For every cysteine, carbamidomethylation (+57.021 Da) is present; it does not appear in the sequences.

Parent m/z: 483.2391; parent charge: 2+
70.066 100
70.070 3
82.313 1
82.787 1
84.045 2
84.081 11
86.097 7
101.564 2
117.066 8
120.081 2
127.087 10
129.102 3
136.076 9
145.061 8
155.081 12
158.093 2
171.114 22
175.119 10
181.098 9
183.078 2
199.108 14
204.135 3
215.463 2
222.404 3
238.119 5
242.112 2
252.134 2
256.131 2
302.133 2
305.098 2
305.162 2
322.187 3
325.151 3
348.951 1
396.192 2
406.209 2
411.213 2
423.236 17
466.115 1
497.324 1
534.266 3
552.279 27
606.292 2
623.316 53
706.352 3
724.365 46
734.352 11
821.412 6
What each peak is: imm P 70.066 | y5 623.316 | y6 724.365 | y4 552.279 | int(PT-CO) 171.114 | y3 423.236 | int(PT) 199.108 | int(GP) 155.081 | y1 175.119 | int(GP-CO) 127.087 | int(PT-H2O) 181.098 | a2 117.066 | b2 145.061 | y7 821.412 | int(GPT-H2O) 238.119 | y2 322.187 | y4-H2O 534.266 | b4-H2O 325.151 | y6-H2O 706.352 | y3-NH3 406.209 | imm F 120.081 | y2-NH3 305.162 | b5-H2O 396.192 | int(GPT) 256.131 | imm E-H2O 84.045 | y1-NH3 158.093 | int(TAE) 302.133 | y7(2+) 411.213 | y5-NH3 606.292 | b3 242.112
Interpretation: SGPTAETFR, 99%
Chemical formula: C41H64N12O15
Calculated monoisotopic mass: 964.4614 Da
Share of listed intensity explained: 85%
Backbone bonds with an ion: 7 of 8
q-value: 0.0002
Order taken from the database: S1-G2

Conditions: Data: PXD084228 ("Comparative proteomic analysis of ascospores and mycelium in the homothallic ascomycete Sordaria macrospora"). The sample was prepared from Sordaria macrospora. The study compares the proteomes of wild-type Sordaria macrospora sexual spores (ascospores) and vegetative mycelium to understand spore stress resistance. Three biological replicates per stage were analysed by label-free quantitative LC-MS after gel fractionation of each sample. The sample: genotype: wild type; medium: SWG medium. Proteolytic enzyme: trypsin. Fragmentation: HCD; instrument: Q Exactive HF.